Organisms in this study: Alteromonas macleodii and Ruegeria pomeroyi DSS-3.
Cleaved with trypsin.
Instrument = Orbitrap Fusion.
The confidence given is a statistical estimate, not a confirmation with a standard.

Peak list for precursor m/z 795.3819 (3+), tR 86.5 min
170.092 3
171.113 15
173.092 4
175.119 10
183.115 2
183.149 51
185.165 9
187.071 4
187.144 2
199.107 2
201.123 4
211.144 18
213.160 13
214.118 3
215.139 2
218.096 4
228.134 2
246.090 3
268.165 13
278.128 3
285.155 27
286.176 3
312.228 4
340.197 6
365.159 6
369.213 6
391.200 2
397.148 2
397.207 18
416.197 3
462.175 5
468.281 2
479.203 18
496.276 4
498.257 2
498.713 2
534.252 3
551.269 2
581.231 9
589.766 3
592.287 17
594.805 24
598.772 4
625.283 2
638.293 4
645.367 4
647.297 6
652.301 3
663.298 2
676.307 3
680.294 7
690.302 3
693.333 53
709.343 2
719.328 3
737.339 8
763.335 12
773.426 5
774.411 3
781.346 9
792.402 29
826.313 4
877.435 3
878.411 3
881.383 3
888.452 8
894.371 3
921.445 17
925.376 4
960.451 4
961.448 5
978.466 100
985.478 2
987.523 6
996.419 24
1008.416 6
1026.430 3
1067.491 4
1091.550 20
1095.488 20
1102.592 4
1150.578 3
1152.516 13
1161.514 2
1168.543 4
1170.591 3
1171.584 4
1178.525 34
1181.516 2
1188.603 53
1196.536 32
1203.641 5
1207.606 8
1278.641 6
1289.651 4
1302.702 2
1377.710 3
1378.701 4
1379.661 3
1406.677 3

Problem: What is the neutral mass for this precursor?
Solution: 2383.124 Da, from (m/z − 1.00728) × 3.

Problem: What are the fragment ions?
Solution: 175.12 y1 +R, 278.13 y2 +C, 365.16 y3 +S, 479.20 y4 +N, 592.29 y5 +L, 693.33 y6 +T, 792.40 y7 +V, 921.45 y8 +E, 978.47 y9 +G, 1091.55 y10 +I, 1188.60 y11 +P, 594.81 y11 2+, 1289.65 y12 +T, 171.11 b2 +AV, 285.16 b3 +N, 416.20 b4 +M, 737.34 b7 +PSH, 996.42 b10 +GSD, 498.71 b10 2+, 1095.49 b11 +V, 1196.54 b12 +T, 598.77 b12 2+, 647.30 b13 2+ +P, 1406.68 b14 +I, 462.18 y4-NH3, 676.31 y6-NH3, 960.45 y9-H2O, 961.45 y9-NH3, 1170.59 y11-H2O, 1171.58 y11-NH3, 719.33 b7-H2O, 1178.53 b12-H2O, 589.77 b12-H2O 2+, 638.29 b13-H2O 2+, 709.34 a7, 1067.49 a11, 1168.54 a12, 183.15 internal PI-CO, 187.07 internal GE, 187.14 internal TL-CO, 199.11 internal TP, 201.12 internal VT, 211.14 internal PI, 214.12 internal VN, 215.14 internal TL, 218.10 internal NM-CO, 228.13 internal LN, 246.09 internal NM, 268.17 internal PIG, 369.21 internal TPIG, 397.15 internal HGSD, 397.21 internal PIGE, 496.28 internal PIGEV, 581.23 internal PSHGSD

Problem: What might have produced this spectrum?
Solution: AVNMPSHGSDVTPIGEVTLNSCR
How sure: firm, 99%
Other contenders: none in contention

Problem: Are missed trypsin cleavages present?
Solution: Missed cleavages: none.

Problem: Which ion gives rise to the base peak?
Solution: m/z: 978.466 | Ion: y9 | Description: the last 9 residues (GEVTLNSCR), charge 1+

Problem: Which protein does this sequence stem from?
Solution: Esterase EstC, putative (SPOA0433, Q5LKE8, Ruegeria pomeroyi), residues 33 to 55.